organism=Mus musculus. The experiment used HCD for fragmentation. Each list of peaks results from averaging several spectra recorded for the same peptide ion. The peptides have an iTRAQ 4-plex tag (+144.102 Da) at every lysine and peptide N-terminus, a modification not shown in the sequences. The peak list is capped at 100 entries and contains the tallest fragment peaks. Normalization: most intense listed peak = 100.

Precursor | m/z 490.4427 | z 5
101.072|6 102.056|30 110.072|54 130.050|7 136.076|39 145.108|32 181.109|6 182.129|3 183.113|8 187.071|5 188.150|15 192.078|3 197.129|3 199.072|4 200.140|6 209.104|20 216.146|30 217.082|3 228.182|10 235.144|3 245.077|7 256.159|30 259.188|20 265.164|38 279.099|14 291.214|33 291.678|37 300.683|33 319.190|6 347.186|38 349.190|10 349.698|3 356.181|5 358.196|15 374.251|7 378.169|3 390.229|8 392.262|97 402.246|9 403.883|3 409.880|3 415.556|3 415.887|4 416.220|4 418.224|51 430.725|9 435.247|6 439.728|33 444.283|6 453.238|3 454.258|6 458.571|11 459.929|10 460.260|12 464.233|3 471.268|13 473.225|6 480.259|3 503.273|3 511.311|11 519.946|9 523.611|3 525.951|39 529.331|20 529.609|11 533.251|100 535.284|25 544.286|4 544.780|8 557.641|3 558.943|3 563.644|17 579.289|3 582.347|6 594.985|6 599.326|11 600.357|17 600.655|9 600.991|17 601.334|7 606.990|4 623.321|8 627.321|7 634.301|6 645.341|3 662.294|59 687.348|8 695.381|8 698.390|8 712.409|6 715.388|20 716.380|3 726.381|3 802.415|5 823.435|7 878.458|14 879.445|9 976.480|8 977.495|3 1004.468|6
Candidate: AMADEVT[+79.9663]EKQVYDAHTK, probability 0.99
Molecular formula: C94[13C]9H167N25[15N]3O36PS; Calculated mass: 2447.1769 Da; Matched intensity: 70%; Cleavages seen: 12 of 16; Protein: Caveolin-1 (Cav1, P49817)
Assignments:
b(4)	533.251
y(2)	392.262
b(5)	662.294
immonium H	110.072
b(3)	418.224
immonium Y	136.076
y(3)²⁺	265.164
b(2)	347.186
y(4)-H2O²⁺	291.678
y(1)	291.214
y(4)²⁺	300.683
y(6)²⁺	439.728
whole tag	145.108
immonium E	102.056
b(1)	216.146
y(3)-H2O²⁺	256.159
AH internal	209.104
y(5)	715.388
y(4)	600.357
a(1)	188.150
y(5)²⁺	358.196
YD internal	279.099
y(9)³⁺+i	460.260
y(3)-H2O	511.311
y(9)³⁺	459.929
y(5)-H2O²⁺	349.190
y(6)-H2O²⁺	430.725
EK internal	402.246
y(8)-NH3²⁺	544.780
b(9)-H3PO4²⁺	623.321
a(3)	390.229
b(10)-H3PO4²⁺	687.348
y(2)-H2O	374.251
DE internal	245.077
AH-CO internal	181.109
a(5)	634.301
immonium Q	101.072
a(2)	319.190
y(4)-H2O	582.347
AD internal	187.071
y(8)-H2O²⁺	544.286
VYD internal	378.169
y(5)+i	716.380
y(5)-H2O²⁺+i	349.698
y(7)-H2O²⁺	480.259
DE-CO internal	217.082